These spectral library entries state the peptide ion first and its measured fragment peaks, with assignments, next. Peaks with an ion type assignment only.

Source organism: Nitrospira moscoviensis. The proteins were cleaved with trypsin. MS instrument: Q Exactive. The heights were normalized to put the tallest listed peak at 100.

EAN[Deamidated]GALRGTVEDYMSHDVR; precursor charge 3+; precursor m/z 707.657
(173.091, 26) [a2+], (175.118, 24) [y1+], (183.076, 14) [b2-H2O+], (201.085, 7) [b2+], (225.097, 5) [int SH], (253.092, 7) [int HD], (263.639, 10) [y4++], (274.186, 100) [y2+], (307.155, 8) [y5++], (340.121, 5) [int SHD],
(355.124, 9) [b4-H2O+], (372.675, 9) [y6++], (389.212, 11) [y3+], (426.161, 6) [b5-H2O+], (454.207, 5) [y7++], (526.272, 16) [y4+], (613.302, 42) [y5+], (744.341, 27) [y6+], (903.426, 14) [y16++], (907.402, 15) [y7+],
(960.943, 23) [y17++], (1022.430, 8) [y8+], (1196.550, 16) [b12-H2O+], (1214.558, 16) [b12+]
Assignment confidence: very strong, 99%

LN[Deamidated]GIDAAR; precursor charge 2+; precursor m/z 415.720
(86.097, 100) [imm L/I], (88.039, 1) [imm D], (158.091, 2) [y1-NH3+], (175.118, 11) [y1+], (187.070, 2) [int DA], (229.118, 2) [b2+], (246.155, 1) [y2+], (258.143, 1) [a3+], (286.139, 2) [b3+], (300.164, 1) [y3-NH3+],
(317.191, 13) [y3+], (432.218, 12) [y4+], (545.301, 2) [y5+], (602.322, 10) [y6+], (700.321, 2) [y7-NH3+], (717.349, 15) [y7+]
Assignment confidence: very strong, 99%